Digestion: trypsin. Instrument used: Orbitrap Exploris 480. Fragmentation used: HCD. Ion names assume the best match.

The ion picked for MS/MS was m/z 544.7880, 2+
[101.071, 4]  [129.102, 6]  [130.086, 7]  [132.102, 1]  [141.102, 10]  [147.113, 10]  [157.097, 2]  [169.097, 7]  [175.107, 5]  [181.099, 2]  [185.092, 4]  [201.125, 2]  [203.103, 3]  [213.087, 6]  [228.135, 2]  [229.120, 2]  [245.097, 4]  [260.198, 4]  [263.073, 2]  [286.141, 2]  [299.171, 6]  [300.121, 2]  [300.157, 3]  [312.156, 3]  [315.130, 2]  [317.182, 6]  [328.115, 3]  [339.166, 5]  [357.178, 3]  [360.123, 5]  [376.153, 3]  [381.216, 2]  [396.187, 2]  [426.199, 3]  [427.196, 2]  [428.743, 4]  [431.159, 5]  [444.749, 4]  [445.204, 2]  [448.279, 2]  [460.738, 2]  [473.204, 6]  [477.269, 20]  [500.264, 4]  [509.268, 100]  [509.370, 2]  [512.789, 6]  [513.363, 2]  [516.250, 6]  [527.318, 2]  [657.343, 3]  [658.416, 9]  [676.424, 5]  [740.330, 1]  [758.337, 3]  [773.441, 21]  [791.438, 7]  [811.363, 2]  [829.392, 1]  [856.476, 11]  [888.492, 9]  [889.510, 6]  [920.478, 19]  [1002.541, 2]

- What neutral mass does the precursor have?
  From (m/z − 1.00728) × 2 we get 1087.561 Da.

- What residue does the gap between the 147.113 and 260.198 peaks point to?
  The gap is 113.085, which matches leucine or isoleucine (L/I), residue mass 113.084.

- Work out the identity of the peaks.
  {"y1 +K": 147.11, "y2 +I": 260.20, "y4 +ST": 448.28, "y6 +IP": 658.42, "y7 +D": 773.44, "y8 +M[+15.9949]": 920.48, "y8(2+)": 460.74, "y9(2+) +P": 509.27, "b2 +AP": 169.10, "b4 +M[+15.9949]D": 431.16, "y1-H2O": 129.10, "y1-NH3": 130.09, "y5-H2O": 527.32, "y8-CH4SO": 856.48, "y8-CH4SO(2+)": 428.74, "y9-CH4SO(2+)": 477.27, "y9-H2O(2+)": 500.26, "b8-H2O": 811.36, "a2": 141.10, "parent-CH4SO(2+)": 512.79, "int(PS-CO)": 157.10, "int(PS)": 185.09, "int(DI-CO)": 201.13, "int(DI)": 229.12, "int(PM[+15.9949])": 245.10, "int(PST)": 286.14, "int(PM[+15.9949]D)": 360.12, "int(M[+15.9949]DI)": 376.15, "int(PM[+15.9949]DI)": 473.20}

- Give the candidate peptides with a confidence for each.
  APM[+15.9949]DIPSTIK (0.99)

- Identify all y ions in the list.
  y1, y2, y4, y6, y7, y8 and y9.

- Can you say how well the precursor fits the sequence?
  Theoretical m/z = 544.7864, thus error = +2.8 ppm.

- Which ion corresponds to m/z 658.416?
  The peak at m/z 658.416 comes from y6, that is, the last 6 residues (IPSTIK), charge 1+.